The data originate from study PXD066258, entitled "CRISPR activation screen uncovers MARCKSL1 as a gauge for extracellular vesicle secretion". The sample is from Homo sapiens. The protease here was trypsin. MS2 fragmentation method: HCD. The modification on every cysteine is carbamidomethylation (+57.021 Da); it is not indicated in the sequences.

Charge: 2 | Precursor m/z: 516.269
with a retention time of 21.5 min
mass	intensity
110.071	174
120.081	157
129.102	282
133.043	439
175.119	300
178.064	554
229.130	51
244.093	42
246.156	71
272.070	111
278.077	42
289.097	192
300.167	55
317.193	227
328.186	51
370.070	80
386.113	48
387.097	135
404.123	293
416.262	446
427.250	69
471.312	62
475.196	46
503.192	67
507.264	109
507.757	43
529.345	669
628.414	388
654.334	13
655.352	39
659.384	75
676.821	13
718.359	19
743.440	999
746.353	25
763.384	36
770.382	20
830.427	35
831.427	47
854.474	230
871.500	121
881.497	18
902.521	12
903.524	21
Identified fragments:
* 175.12 = y1 +R
* 246.16 = y2 +A
* 317.19 = y3 +A
* 416.26 = y4 +V
* 529.35 = y5 +I
* 628.41 = y6 +V
* 743.44 = y7 +D
* 871.50 = y8 +Q
* 289.10 = b2 +CQ
* 404.12 = b3 +D
* 503.19 = b4 +V
* 229.13 = y2-NH3
* 300.17 = y3-NH3
* 854.47 = y8-NH3
* 427.25 = y8-H2O^2
* 272.07 = b2-NH3
* 386.11 = b3-H2O
* 387.10 = b3-NH3
* 133.04 = a1
* 475.20 = a4
* 507.26 = precursor-H2O^2
* 507.76 = precursor-NH3^2
* 244.09 = internal QD
* 328.19 = internal DVI
Interpretation: CQDVIVAAR - almost certain
Modified residues: only the fixed ones
Chemical formula: C42H74N14O14S
Monoisotopic mass: 1030.5230 Da
Explained intensity: 75%
Backbone bonds with an ion: 8 of 8
Protein match: Centromere/kinetochore protein zw10 homolog (ZW10, O43264)
Order not fixed by the main ion series: none